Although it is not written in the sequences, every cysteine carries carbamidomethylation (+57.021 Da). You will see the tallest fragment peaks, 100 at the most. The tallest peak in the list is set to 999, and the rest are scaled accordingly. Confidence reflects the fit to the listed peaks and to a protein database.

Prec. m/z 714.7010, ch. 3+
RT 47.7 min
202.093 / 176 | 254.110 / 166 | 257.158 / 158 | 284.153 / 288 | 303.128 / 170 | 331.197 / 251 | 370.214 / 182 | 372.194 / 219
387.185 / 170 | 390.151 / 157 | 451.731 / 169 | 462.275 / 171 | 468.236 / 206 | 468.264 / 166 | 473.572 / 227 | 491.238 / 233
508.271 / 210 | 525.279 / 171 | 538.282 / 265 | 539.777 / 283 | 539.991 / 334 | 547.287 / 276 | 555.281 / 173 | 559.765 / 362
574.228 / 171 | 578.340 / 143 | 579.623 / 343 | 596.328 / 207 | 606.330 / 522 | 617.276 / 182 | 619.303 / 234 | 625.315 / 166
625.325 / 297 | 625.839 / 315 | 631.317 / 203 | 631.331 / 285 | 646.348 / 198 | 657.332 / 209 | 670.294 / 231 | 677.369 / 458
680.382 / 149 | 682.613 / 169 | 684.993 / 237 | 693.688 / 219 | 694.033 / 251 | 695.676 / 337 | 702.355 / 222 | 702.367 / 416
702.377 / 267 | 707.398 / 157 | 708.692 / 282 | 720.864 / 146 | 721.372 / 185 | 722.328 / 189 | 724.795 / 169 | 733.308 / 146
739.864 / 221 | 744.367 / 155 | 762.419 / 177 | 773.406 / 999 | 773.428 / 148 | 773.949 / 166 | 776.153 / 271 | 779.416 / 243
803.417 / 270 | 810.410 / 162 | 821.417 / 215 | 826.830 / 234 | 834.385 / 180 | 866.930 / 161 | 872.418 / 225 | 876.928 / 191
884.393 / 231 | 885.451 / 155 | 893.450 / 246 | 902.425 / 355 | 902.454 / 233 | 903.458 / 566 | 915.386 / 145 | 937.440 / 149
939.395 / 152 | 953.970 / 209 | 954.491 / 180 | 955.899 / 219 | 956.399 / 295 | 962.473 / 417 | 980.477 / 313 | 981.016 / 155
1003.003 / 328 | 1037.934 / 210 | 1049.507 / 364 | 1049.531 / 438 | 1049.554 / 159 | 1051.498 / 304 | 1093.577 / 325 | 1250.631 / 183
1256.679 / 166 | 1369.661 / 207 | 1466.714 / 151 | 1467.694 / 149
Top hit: HVGVNVATDSLFEAAYHGVR - near certain, 99%
Molecular formula: C95H144N28O29
Monoisotopic mass: 2141.0654 Da
Explained intensity: 31%
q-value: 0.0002
Residues whose order the peaks leave open: V2-V6, T8-D9, H17-R20
Peak assignments: y2-NH3 at 257.16; VATD internal at 387.19; y8^2 at 451.73; y4 at 468.26; b11-H2O^2 at 538.28; b11^2 at 547.29; a6 at 578.34; b6 at 606.33; y11^2 at 625.33; y5 at 631.33; b7 at 677.37; y6 at 702.37; p-H2O^3 at 708.69; b14^2 at 720.86; b14^2 isotope at 721.37; y7 at 773.41; y16-NH3^2 at 866.93; b9 at 893.45; y8 at 902.45; b10-H2O at 962.47; b10 at 980.48; y19^2 at 1003.00; y9 at 1049.51; b11 at 1093.58; b13 at 1369.66

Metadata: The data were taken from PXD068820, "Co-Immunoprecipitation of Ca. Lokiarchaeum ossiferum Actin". This sample is of Candidatus Lokiarchaeum ossiferum origin. The protein sample was treated with trypsin for digestion. Tandem mass spectra were obtained on timsTOF HT.